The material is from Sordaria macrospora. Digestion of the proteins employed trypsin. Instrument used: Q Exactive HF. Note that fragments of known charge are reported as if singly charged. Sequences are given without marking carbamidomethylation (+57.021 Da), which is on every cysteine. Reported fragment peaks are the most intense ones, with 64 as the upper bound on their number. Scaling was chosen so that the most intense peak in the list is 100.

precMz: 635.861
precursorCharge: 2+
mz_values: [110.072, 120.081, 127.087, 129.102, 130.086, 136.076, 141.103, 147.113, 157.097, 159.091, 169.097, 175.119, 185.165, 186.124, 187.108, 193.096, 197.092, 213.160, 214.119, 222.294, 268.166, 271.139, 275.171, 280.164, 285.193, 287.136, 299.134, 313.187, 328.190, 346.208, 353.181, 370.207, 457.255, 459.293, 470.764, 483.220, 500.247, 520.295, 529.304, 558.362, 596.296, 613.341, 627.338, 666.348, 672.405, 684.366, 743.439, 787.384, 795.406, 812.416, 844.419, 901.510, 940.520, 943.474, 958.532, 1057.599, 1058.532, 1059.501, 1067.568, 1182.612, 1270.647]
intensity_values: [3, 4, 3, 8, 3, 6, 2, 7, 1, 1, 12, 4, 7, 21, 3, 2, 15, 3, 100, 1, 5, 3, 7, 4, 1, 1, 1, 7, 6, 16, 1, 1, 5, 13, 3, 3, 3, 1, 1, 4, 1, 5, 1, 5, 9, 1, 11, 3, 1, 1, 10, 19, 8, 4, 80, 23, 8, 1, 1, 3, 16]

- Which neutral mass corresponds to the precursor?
  Applying (m/z − 1.00728) × 2 yields 1269.707 Da.

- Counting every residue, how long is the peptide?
  Length: 14 residues.

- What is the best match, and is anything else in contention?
  VNVGGTANVLAGAK (almost certain, 99%)

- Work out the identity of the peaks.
    129.102 y1-H2O+
  130.086 y1-NH3+
  147.113 y1+
  157.097 int(VG)
  185.165 int(VL-CO)
  186.124 a2+
  197.092 b2-NH3+
  213.160 int(VL)
  214.119 b2+
  271.139 int(NVG)
  275.171 y3+
  285.193 a3+
  287.136 int(TAN)
  313.187 b3+
  328.190 y7-NH3++
  346.208 y4+
  353.181 b4-NH3+
  370.207 b4+
  459.293 y5+
  470.764 y11-H2O++
  520.295 y12-H2O++
  529.304 y12++
  558.362 y6+
  672.405 y7+
  743.439 y8+
  795.406 b9-NH3+
  901.510 y10+
  940.520 y11-H2O+
  958.532 y11+
  1057.599 y12+

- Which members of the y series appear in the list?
  y1, y3, y4, y5, y6, y7, y8, y10, y11 and y12.

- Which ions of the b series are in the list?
  b2, b3 and b4.

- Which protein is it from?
  3-beta hydroxysteroid dehydrogenase/isomerase domain-containing protein (SMACR_04938, A0A8S8ZI22), residues 179 to 192.